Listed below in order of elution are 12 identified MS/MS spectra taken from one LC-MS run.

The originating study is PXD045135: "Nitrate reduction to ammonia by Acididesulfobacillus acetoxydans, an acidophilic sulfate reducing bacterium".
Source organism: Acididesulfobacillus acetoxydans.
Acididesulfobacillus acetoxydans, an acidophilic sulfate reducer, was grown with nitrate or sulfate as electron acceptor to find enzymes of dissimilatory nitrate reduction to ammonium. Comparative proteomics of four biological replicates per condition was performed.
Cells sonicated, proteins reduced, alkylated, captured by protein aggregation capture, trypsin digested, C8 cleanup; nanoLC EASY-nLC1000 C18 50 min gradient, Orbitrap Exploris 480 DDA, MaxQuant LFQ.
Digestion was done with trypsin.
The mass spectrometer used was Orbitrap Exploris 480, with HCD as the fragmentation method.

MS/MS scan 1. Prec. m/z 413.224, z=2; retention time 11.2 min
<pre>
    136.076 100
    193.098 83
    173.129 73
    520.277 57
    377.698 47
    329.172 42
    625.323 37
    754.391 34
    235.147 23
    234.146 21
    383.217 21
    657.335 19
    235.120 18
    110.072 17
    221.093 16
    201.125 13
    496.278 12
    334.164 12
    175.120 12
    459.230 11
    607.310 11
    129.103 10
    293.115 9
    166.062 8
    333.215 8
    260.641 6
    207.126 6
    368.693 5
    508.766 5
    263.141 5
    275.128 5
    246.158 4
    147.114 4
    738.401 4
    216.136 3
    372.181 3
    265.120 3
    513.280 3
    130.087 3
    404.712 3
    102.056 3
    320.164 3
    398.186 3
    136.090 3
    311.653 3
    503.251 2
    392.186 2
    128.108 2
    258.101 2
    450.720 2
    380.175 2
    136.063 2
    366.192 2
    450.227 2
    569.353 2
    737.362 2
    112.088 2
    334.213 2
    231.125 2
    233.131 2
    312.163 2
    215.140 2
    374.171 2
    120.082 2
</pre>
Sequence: SLEYVSK (0.99)
Matched intensity: 37%; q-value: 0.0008; Organism: Acididesulfobacillus acetoxydans
Assignments:
y1 147.11
y2 234.15
y3 333.22
y4 496.28
y5 625.32
y6 738.40
b2 201.13
y1-H2O 129.10
y1-NH3 130.09
y2-H2O 216.14
y5-H2O 607.31
a2 173.13
p-NH3^2 404.71
int EYV-H2O 374.17
int EYV 392.19
Imm-E 102.06
Imm-Y 136.08
Likely interfering peptide: GYVYPHHHAR/3 at m/z 412.87, with y1 175.12, b2 221.09, y2 246.16, b3 320.16, y3 383.22, y4 520.28, y5 657.34, y6 754.39

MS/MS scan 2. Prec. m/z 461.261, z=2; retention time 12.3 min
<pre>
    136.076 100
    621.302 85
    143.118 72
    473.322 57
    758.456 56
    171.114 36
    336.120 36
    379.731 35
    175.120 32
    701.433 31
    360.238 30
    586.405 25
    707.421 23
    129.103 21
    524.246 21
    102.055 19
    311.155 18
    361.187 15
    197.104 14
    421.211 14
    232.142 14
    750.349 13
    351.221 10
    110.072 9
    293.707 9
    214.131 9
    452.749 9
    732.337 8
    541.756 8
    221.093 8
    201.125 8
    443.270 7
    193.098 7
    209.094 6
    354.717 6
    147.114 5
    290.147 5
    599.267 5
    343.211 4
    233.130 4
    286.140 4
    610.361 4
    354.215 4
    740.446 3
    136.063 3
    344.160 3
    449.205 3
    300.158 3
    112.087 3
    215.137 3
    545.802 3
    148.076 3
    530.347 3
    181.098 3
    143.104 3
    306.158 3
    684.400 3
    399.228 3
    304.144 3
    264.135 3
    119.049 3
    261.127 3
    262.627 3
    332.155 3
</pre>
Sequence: YGDILKGR (0.90)
Matched intensity: 52%; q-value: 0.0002; Organism: Acididesulfobacillus acetoxydans
Assignments:
y1 175.12
y2 232.14
y3 360.24
y4 473.32
y5 586.41
y5^2 293.71
y6 701.43
y6^2 351.22
y7 758.46
y7^2 379.73
b2 221.09
b3 336.12
b4 449.21
y2-H2O 214.13
y3-NH3 343.21
y7-H2O 740.45
a2 193.10
a4 421.21
p-NH3^2 452.75
int GDI 286.14
int GDIL 399.23
Imm-R-NH3 112.09
Imm-Y 136.08
Likely interfering peptide: GLEPYADR/2 at m/z 460.73, with b2 171.11, y2 290.15, b3 300.16, y3 361.19, y4 524.25, y5 621.30, y6 750.35

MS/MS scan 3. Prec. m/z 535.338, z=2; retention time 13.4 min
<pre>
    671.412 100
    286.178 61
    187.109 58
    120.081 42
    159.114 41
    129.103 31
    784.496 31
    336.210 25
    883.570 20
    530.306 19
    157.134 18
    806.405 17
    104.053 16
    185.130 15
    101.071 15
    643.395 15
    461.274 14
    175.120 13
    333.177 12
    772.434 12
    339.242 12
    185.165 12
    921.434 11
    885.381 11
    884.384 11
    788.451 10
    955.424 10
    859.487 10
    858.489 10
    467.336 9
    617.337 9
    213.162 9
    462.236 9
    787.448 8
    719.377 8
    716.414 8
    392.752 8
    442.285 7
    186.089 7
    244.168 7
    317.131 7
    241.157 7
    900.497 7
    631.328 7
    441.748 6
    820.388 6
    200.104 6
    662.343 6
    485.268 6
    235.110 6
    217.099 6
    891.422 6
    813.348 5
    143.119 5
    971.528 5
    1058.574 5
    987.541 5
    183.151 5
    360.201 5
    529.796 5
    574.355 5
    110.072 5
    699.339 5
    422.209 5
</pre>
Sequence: SVVLPLKKGE (0.99)
Matched intensity: 47%; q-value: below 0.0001; Organism: Acididesulfobacillus acetoxydans
Assignments:
y3 333.18
y4 461.27
y5 574.36
y6 671.41
y6^2 336.21
y7 784.50
y7^2 392.75
y8 883.57
y8^2 442.29
b2 187.11
b3 286.18
a2 159.11
int VL-CO 185.17
int VL 213.16
int PLK 339.24
int PLKK 467.34
Likely interfering peptide: MGQVEAQAAVNAEKR/3 at m/z 534.61, with y1 175.12, b3 317.13, y5 617.34, y6 716.41, y7 787.45, y8 858.49

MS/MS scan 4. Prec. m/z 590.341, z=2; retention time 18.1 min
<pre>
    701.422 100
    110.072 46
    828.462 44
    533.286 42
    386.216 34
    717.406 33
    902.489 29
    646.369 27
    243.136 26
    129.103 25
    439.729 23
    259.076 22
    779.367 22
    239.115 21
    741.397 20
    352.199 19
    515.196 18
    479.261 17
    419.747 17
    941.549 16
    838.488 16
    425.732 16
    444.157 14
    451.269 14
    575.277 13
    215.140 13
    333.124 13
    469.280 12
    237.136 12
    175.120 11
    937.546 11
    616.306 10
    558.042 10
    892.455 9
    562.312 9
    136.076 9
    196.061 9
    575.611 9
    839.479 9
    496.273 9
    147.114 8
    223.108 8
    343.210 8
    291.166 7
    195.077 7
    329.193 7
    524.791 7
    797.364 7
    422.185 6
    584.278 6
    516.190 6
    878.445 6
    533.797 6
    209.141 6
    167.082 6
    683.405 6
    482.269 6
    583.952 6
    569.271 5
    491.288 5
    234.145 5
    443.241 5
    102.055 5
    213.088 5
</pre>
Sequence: IEVHPLSIGSK (0.99)
Matched intensity: 37%; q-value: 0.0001; Organism: Acididesulfobacillus acetoxydans
Assignments:
y1 147.11
y2 234.15
y3 291.17
y5 491.29
y7 701.42
y8 838.49
y8^2 419.75
y9 937.55
y9^2 469.28
y10^2 533.80
b2 243.14
b4 479.26
y1-H2O 129.10
y5-H2O^2 237.14
y7-H2O 683.41
y10-H2O^2 524.79
a2 215.14
a4 451.27
Imm-E 102.06
Imm-H 110.07
Likely interfering peptide: EM[+15.9949]GQALFGPGR/2 at m/z 589.79, with y1 175.12, y3 329.19, y4 386.22, y5 533.29, y6 646.37, y7 717.41, y9 902.49

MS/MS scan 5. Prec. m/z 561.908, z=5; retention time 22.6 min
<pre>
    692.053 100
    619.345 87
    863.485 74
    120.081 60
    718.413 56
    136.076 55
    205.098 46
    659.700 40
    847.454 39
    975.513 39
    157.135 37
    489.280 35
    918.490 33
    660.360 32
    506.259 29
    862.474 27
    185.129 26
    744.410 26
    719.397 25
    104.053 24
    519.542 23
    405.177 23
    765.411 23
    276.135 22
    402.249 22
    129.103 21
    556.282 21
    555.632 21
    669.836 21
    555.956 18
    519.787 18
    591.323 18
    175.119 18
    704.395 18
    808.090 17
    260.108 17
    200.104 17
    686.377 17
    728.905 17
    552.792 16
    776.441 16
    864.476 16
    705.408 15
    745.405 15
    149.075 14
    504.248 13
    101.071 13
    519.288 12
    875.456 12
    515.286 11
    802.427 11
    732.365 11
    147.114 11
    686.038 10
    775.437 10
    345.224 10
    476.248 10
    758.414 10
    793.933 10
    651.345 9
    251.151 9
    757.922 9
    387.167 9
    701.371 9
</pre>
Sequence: ALAQQGYPPEGRPYRPHITLASGGIR (0.90)
Matched intensity: 26%; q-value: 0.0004; Organism: Acididesulfobacillus acetoxydans
Assignments:
y1 175.12
y3 345.22
y4 402.25
y5 489.28
y18^3 659.70
y19^3 692.05
y21^3 765.41
y22^3 808.09
b2 185.13
b7 732.37
a2 157.14
Imm-Q 101.07
Imm-Y 136.08
Likely interfering peptide: FGAEVLETTR/2 at m/z 561.80, with b2 205.10, b3 276.14, b4 405.18, b5 504.25, y4 506.26, y5 619.35, y6 718.41, y7 847.45, y8 918.49, y9 975.51

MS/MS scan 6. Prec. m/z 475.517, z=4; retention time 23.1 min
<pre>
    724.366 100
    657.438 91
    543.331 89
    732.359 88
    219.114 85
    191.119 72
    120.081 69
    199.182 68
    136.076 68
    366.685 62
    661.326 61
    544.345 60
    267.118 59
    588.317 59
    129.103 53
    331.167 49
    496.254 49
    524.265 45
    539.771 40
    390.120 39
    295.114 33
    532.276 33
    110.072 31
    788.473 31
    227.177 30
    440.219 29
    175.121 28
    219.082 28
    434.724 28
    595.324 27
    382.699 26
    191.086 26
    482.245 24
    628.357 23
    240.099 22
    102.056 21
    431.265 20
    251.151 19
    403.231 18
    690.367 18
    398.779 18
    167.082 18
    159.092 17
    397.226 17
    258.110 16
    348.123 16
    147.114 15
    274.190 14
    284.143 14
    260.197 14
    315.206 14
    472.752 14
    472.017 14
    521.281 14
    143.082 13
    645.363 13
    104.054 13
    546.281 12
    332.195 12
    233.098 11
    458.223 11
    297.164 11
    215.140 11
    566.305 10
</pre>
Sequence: AKKEWDKLSPAIEEVR (0.90)
Matched intensity: 7%; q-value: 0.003; Organism: Acididesulfobacillus acetoxydans
Assignments:
y1 175.12
y2 274.19
y3 403.23
y4 532.28
y5 645.36
Imm-E 102.06
Imm-W 159.09

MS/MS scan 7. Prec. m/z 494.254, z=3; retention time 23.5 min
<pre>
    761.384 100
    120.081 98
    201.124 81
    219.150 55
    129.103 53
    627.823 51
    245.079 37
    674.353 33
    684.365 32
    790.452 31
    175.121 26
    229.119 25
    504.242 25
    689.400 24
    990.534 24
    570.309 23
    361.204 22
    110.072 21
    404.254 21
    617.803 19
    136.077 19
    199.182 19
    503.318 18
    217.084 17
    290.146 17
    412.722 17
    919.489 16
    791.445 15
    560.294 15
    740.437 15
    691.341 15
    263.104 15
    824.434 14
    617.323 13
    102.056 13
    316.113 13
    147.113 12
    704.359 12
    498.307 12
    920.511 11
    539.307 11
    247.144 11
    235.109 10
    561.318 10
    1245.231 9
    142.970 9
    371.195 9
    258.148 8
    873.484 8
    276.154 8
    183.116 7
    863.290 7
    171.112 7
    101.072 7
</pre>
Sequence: VFDEAETWVKEK (0.99)
Matched intensity: 37%; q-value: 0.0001; Organism: Acididesulfobacillus acetoxydans
Assignments:
y1 147.11
y2 276.15
y3 404.25
y4 503.32
y5 689.40
y6 790.45
y7 919.49
y8 990.53
y9^2 560.29
y10^2 617.80
y11^2 691.34
b2 247.14
y1-H2O 129.10
y2-H2O 258.15
a2 219.15
int DEA 316.11
Imm-E 102.06
Imm-F 120.08

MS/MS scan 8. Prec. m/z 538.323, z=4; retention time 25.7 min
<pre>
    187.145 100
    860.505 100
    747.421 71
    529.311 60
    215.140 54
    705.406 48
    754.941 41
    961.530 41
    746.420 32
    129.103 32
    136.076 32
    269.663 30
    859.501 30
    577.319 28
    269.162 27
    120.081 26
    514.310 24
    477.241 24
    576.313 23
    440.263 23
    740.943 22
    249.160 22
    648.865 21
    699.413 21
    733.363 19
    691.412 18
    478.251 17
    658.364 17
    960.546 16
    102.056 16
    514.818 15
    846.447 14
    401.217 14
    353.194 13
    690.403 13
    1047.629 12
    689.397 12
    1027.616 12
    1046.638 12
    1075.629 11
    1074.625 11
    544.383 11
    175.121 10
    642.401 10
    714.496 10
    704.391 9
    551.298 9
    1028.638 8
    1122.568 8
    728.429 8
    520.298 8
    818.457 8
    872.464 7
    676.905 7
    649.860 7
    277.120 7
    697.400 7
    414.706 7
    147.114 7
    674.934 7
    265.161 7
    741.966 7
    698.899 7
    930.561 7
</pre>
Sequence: RFLGDNVQRPLLVLPERK (0.90)
Matched intensity: 23%; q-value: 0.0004; Organism: Acididesulfobacillus acetoxydans
Assignments:
y1 147.11
y4 529.31
y4^2 265.16
y5 642.40
y11^2 674.93
b11^2 648.87
b12^2 705.41
b13^2 754.94
y1-H2O 129.10
b13-NH3^2 746.42
p^2 1075.63
Imm-E 102.06
Imm-F 120.08
Likely interfering peptide: TILGLVSSQR/2 at m/z 537.32, with y1 175.12, b2 215.14, y4 477.24, y5 576.31, y6 689.40, y8 859.50

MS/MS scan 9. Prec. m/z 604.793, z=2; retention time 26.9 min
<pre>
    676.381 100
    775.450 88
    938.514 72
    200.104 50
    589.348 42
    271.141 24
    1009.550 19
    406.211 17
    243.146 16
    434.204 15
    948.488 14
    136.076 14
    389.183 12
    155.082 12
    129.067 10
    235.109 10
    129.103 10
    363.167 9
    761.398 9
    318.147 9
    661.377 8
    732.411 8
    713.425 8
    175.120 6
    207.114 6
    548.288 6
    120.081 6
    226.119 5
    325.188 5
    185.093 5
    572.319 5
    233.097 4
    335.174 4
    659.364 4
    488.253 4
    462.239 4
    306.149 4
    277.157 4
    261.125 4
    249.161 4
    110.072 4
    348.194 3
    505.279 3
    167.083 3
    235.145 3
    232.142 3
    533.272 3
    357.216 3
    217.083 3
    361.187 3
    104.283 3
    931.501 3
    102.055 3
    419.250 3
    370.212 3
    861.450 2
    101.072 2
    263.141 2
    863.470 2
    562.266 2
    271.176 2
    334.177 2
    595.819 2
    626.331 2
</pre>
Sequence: EMSEALEIMR (0.90)
Matched intensity: 8%; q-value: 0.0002; Organism: Acididesulfobacillus acetoxydans
Assignments:
y1 175.12
y3 419.25
y4 548.29
y5 661.38
y6 732.41
y7 861.45
y8 948.49
a1 102.06
a2 233.10
Likely interfering peptide: AGAAYVSPFLGR/2 at m/z 604.83, with b2 129.07, b3 200.10, y2 232.14, b4 271.14, b5 434.20, b6 533.27, y5 589.35, y6 676.38, y7 775.45, y8 938.51, y9 1009.55

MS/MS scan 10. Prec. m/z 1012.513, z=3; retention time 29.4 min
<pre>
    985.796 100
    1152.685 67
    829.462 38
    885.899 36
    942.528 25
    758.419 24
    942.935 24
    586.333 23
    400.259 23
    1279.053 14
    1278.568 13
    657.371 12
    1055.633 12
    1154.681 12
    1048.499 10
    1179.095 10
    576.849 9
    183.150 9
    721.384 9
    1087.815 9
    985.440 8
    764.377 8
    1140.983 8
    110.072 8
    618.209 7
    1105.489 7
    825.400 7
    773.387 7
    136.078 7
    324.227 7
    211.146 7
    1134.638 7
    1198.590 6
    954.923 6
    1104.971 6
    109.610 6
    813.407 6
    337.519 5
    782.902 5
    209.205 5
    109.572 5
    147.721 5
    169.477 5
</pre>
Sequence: YVAIHHPFTSPM[+15.9949]EEDLPLLATAPQSVR (0.90)
Matched intensity: 47%; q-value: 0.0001; Organism: Acididesulfobacillus acetoxydans
Assignments:
y5 586.33
y6 657.37
y7 758.42
y8 829.46
y9 942.53
y10 1055.63
y11 1152.69
y11^2 576.85
b6 721.38
b15^2 885.90
int LP-CO 183.15
int LP 211.15
int PM[+15.9949]EED 618.21
Imm-H 110.07
Imm-Y 136.08

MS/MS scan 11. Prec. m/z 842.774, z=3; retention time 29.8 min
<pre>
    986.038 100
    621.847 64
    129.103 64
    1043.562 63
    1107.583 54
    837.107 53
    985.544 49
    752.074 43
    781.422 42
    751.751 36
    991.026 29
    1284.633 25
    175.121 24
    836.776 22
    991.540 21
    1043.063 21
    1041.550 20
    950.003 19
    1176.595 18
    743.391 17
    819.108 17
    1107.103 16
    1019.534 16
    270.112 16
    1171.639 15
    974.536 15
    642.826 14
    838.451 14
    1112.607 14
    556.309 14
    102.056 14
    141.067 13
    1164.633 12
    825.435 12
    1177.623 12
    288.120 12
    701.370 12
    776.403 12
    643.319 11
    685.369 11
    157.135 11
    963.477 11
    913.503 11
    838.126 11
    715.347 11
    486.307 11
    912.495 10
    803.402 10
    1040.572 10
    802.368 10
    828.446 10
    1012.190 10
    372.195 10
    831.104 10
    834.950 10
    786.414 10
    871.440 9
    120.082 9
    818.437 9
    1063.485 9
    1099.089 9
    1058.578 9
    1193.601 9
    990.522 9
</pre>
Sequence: ASDVVRGQVEQDLAGLGEEELRR (0.90)
Matched intensity: 31%; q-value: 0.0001; Organism: Acididesulfobacillus acetoxydans
Assignments:
y1 175.12
y9 1058.58
y11^2 621.85
y13^2 743.39
y17^2 950.00
b7 685.37
b9 912.50
b10 1041.55
b12 1284.63
b12^2 642.83
b22^2 1176.60
y7-NH3 871.44
y9-H2O 1040.57
y10-H2O^2 556.31
y18-NH3^2 1019.53
b2-H2O 141.07
p-H2O^3 836.78
p-NH3^3 837.11
Imm-E 102.06
b9 iso1 913.50

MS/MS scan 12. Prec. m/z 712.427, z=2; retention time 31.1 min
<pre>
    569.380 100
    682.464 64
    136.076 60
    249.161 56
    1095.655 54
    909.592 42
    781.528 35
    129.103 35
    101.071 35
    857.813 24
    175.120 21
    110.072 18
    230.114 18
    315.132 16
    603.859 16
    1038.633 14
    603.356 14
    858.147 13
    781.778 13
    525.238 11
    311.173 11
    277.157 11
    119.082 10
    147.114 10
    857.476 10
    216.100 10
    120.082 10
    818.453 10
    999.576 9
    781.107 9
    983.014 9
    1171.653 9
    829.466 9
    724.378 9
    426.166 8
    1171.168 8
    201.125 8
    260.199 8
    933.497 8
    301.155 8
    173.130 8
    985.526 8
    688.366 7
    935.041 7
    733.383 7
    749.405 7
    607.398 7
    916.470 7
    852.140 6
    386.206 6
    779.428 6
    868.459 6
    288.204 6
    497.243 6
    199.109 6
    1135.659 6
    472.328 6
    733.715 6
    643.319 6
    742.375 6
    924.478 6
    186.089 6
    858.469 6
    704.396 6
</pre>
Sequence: LSQGEQVLPALLR (0.90)
Matched intensity: 49%; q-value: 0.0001; Organism: Acididesulfobacillus acetoxydans
Assignments:
y1 175.12
y2 288.20
y4 472.33
y5 569.38
y6 682.46
y7 781.53
y8 909.59
y9 1038.63
y10 1095.66
b2 201.13
b4 386.21
b7 742.38
y11-H2O^2 603.36
b3-H2O 311.17
b5-H2O 497.24
a2 173.13
int QG 186.09
int SQ 216.10
int QGE 315.13
Imm-Q 101.07
y11-H2O^2 iso1 603.86